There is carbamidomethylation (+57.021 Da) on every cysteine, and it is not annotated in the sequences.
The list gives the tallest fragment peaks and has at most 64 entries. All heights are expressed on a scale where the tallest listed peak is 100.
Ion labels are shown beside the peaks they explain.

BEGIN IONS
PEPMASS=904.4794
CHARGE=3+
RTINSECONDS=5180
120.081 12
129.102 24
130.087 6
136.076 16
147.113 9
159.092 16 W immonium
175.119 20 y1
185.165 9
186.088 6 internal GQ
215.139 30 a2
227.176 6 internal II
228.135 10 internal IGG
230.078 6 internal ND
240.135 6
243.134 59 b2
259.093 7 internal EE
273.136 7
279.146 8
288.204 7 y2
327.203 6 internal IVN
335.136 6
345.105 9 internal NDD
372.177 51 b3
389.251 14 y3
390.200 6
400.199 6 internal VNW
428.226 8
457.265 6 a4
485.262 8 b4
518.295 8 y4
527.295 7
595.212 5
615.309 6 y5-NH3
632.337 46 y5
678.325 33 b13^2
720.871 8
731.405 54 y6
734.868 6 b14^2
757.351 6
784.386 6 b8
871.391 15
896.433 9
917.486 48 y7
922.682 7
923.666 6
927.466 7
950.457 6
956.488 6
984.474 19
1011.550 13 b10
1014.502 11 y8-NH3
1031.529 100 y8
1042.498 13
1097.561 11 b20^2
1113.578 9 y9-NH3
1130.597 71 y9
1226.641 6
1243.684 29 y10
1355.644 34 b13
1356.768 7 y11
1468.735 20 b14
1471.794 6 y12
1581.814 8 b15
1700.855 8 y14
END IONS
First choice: LEEIGGGQKVNDDIIVNWVNETLR (confidence 0.90)
Formula: C118H191N33O40; Calculated mass: 2710.3926 Da; Mass error: +8.8 ppm; Share of listed intensity explained: 77%; Backbone bonds with an ion: 17 of 23; Protein match: Plastin-2 (LCP1, P13796); Residues: 507-530; Species: Homo sapiens

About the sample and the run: The material is from Homo sapiens. The sample: clinical group: histologically normal; time: adult; material: natural killer cells; extract: basic reversed-phase peptide fractionation; method: basic reversed-phase fractionation, LTQ Orbitrap Elite; fraction: 20. The peptide ions were fragmented by HCD.